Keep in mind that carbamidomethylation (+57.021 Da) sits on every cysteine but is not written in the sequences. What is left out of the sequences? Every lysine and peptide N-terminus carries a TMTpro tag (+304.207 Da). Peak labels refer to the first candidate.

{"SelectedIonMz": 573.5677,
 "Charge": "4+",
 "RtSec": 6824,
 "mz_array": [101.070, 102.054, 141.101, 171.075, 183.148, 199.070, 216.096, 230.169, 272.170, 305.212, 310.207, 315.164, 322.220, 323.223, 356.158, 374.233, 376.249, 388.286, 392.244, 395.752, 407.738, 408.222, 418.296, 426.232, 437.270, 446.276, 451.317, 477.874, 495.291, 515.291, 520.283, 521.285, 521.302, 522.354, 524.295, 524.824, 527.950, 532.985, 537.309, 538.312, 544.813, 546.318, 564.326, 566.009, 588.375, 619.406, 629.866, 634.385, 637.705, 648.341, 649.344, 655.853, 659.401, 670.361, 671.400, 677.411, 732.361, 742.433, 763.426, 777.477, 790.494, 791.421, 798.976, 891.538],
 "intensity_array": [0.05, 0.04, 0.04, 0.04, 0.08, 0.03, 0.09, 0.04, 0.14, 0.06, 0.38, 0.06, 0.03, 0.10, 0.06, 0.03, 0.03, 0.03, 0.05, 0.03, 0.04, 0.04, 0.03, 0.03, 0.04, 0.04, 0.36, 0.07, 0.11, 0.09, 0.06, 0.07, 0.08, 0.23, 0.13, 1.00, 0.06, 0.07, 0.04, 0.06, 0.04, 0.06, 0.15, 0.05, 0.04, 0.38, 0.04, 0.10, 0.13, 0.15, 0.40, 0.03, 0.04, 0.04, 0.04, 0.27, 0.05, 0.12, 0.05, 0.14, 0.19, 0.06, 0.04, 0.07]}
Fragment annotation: 619.406 [y3]; 310.207 [y3^2]; 451.317 [y1]; 677.411 [b4]; 522.354 [y2]; 790.494 [b5]; 564.326 [b3]; 777.477 [y5]; 891.538 [b6]; 305.212 [cleaved tag]; 546.318 [b3-H2O]; 101.070 [immonium Q]; 544.813 [y9-NH3^2]; 659.401 [b4-H2O]; 376.249 [b1]
Proposed peptide: ATSLLTQS[Phospho]GLASSAPAK 0.85; alternatively ATSLLT[Phospho]QSGLASSAPAK 0.05; alternatively ATSLLTQSGLAS[Phospho]SAPAK 0.05
Modifications: phosphorylation on S8; Formula: C84[13C]14H170N21[15N]4O34P; Cleavages seen: 9 of 16; Measured neutral mass: 2290.242 Da; Residues whose order the peaks leave open: T2-S3, Q7-S12, S13-A14

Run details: Recorded for this sample: fraction: 6. The peptides result from digestion with trypsin. Tandem mass spectra were obtained by HCD.